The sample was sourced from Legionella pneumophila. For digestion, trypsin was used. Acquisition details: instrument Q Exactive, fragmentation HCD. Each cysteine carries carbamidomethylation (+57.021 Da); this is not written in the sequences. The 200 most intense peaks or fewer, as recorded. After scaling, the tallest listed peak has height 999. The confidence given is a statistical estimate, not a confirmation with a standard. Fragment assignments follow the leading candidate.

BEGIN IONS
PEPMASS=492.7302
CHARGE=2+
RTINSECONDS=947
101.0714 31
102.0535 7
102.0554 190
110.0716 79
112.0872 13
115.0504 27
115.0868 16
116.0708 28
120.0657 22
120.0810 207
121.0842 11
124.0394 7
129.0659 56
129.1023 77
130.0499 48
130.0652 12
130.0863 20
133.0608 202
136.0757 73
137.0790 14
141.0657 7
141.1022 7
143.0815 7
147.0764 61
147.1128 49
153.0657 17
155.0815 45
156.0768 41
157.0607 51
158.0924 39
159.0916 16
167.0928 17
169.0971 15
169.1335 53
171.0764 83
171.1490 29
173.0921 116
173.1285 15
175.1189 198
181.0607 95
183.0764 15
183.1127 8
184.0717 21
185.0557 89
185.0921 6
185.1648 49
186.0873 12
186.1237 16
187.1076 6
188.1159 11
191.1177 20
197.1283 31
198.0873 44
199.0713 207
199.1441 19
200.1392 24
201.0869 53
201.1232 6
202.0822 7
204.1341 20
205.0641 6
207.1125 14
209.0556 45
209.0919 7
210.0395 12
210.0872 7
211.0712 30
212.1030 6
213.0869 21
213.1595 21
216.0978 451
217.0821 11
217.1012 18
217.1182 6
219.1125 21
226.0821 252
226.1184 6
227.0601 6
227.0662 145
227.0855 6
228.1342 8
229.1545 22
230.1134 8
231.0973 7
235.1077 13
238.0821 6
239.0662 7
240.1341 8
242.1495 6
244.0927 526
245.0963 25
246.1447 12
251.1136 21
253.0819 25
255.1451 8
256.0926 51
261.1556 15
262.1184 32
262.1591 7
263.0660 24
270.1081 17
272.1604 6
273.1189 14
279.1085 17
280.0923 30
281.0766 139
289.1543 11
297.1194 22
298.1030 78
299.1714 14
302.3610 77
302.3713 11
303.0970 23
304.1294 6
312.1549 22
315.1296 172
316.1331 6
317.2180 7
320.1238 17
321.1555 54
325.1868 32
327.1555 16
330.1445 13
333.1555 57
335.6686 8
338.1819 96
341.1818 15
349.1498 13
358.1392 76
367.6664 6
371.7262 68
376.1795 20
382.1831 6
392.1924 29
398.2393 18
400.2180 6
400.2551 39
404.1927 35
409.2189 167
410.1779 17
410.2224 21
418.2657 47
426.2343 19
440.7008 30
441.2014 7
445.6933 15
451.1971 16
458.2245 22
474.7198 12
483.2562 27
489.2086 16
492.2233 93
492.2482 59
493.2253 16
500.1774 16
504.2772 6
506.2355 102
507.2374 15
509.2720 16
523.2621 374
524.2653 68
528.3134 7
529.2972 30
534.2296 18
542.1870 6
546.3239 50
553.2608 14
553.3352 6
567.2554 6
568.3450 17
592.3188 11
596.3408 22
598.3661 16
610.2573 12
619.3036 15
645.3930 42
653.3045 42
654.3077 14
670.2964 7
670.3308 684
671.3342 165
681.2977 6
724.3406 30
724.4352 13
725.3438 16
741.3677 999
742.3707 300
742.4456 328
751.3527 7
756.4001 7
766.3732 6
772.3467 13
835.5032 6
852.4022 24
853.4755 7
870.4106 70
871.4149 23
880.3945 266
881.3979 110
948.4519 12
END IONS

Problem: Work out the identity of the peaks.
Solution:
102.0554,immonium E
112.0872,immonium R-NH3
120.0810,immonium F
121.0842,immonium F M+1
136.0757,immonium Y
137.0790,immonium Y M+1
158.0924,y1-NH3
173.0921,EA-CO internal
175.1189,y1
183.0764,EA-H2O internal
186.0873,NA internal
191.1177,AF-CO internal
201.0869,EA internal
207.1125,AY-CO internal
216.0978,a2
217.1012,a2 M+1
219.1125,AF internal
226.0821,b2-H2O
227.0662,b2-NH3
235.1077,AY internal
244.0927,b2
245.0963,b2 M+1
262.1184,FN internal
297.1194,b3-H2O
298.1030,b3-NH3
315.1296,b3
316.1331,b3 M+1
321.1555,y2-NH3
327.1555,y5-NH3 2+
333.1555,AFN internal
335.6686,y5 2+
338.1819,y2
349.1498,NAY internal
392.1924,y3-NH3
404.1927,AFNA internal
409.2189,y3
410.2224,y3 M+1
506.2355,y4-NH3
507.2374,y4-NH3 M+1
523.2621,y4
524.2653,y4 M+1
653.3045,y5-NH3
654.3077,y5-NH3 M+1
670.3308,y5
671.3342,y5 M+1
724.3406,y6-NH3
725.3438,y6-NH3 M+1
741.3677,y6
742.3707,y6 M+1
852.4022,y7-H2O
870.4106,y7
871.4149,y7 M+1

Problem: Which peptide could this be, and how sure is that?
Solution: NEAFNAYR
Probability: 0.99

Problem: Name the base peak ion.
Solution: mz=741.3677; ion=y6; description=the last 6 residues (AFNAYR), charge 1+

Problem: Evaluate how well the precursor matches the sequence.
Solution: The expected m/z is 492.7303, making the error -0.3 ppm.

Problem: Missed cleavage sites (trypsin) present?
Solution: Missed cleavages: none.